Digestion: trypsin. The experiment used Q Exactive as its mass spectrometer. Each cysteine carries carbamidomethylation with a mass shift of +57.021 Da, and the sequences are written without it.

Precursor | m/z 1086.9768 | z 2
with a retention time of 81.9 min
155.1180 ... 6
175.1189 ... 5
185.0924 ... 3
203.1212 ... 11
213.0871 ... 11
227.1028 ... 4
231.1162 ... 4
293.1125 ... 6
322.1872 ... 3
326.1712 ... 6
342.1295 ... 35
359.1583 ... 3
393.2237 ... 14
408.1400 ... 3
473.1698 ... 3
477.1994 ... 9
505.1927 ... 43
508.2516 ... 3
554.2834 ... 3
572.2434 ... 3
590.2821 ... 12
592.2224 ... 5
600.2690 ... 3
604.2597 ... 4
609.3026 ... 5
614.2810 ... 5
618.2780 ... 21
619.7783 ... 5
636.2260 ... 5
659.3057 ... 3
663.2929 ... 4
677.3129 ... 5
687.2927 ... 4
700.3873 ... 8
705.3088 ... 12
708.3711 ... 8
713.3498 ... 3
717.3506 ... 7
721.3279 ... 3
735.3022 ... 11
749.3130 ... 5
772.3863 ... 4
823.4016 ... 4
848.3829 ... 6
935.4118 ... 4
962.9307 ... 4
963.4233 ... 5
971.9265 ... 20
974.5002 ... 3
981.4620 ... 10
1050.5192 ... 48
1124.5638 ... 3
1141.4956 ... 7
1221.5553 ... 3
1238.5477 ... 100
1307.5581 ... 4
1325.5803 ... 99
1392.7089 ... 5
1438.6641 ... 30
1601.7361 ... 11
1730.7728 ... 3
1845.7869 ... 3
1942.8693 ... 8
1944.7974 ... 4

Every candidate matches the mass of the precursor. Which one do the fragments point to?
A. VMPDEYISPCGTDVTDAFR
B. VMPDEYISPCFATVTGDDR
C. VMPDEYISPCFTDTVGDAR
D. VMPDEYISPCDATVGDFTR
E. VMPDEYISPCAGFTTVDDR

Answer: A
Count the b and y ions that match: 24 for A, 18 for B, 18 for C, 18 for D and 18 for E.

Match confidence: 99%
Peaks accounted for:
y11 1238.5477
y12 1325.5803
int. PDEY 505.1927
int. PDE 342.1295
y13 1438.6641
int. PDEYI 618.2780
y17(2+) 971.9265
y3 393.2237
int. PDEYIS 705.3088
b6 735.3022
y14 1601.7361
int. PD 213.0871
a2 203.1212
y9 981.4620
y6 708.3711
y17 1942.8693
y10 1141.4956
b7 848.3829
int. EY 293.1125
y1 175.1189
y11(2+) 619.7783
y5 609.3026
y17-17(2+) 963.4233
y7 823.4016
y12(2+) 663.2929
b2 231.1162
b8 935.4118
y17-18(2+) 962.9307
y12-18 1307.5581
int. DEY 408.1400
y2 322.1872
y15 1730.7728
int. SP 185.0924
int. MPDE 473.1698
y16 1845.7869
b5 572.2434
y4 508.2516